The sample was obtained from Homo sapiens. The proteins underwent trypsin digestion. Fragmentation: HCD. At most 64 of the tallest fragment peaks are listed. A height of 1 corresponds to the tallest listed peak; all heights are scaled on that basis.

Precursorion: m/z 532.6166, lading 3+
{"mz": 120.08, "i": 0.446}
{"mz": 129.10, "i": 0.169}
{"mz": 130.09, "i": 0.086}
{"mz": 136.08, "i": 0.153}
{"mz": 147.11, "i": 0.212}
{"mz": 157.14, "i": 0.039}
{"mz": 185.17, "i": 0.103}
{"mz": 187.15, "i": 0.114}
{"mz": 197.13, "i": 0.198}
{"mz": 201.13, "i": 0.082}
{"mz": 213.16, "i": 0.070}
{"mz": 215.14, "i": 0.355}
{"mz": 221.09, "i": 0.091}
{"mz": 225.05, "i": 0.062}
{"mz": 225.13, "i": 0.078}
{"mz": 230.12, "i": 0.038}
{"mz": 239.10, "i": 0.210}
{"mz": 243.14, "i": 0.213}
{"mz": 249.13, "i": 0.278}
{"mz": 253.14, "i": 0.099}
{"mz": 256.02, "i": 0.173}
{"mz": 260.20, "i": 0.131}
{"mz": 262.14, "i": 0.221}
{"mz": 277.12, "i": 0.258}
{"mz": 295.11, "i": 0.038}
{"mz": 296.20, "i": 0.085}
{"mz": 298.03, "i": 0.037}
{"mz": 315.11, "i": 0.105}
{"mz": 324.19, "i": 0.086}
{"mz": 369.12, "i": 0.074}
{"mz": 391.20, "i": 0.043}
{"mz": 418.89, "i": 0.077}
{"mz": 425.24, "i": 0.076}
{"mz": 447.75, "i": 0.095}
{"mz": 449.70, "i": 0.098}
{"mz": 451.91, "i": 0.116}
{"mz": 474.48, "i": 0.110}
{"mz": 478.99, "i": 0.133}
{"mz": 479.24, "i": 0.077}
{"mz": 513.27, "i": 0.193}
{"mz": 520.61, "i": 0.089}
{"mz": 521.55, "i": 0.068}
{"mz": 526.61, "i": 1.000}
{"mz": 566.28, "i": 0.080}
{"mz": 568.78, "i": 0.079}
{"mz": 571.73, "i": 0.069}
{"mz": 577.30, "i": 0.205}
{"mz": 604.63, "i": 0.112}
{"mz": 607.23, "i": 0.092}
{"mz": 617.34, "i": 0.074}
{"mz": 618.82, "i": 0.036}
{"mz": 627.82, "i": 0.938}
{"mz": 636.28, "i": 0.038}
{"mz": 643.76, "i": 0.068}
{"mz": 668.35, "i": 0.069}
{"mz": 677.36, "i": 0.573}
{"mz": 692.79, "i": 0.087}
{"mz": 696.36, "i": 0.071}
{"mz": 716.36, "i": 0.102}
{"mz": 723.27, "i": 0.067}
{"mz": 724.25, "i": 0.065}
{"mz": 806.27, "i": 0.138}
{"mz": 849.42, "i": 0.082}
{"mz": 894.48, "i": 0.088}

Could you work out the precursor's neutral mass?
Result 1594.828 Da; calc: (m/z − 1.00728) × 3.

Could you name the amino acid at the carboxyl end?
K, that is, lysine.

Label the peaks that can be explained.
147.11 = y1 +K | 262.14 = y2 +D | 391.20 = y6++ | 447.75 = y7++ +I | 513.27 = y8++ +M | 577.30 = y9++ +Q | 627.82 = y10++ +T | 418.89 = y10+++ | 677.36 = y11++ +V | 451.91 = y11+++ | 243.14 = b2 +EL | 129.10 = y1-H2O | 130.09 = y1-NH3 | 568.78 = y9-NH3++ | 618.82 = y10-H2O++ | 668.35 = y11-H2O++ | 225.13 = b2-H2O | 324.19 = b3-H2O | 425.24 = b4-H2O | 716.36 = b12-H2O++ | 215.14 = a2 | 526.61 = parent-H2O+++ | 185.17 = internal-LV-CO | 201.13 = internal-VT | 213.16 = internal-LV | 230.12 = internal-TQ

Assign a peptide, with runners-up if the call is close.
ELVTQMIHREPDK, 99%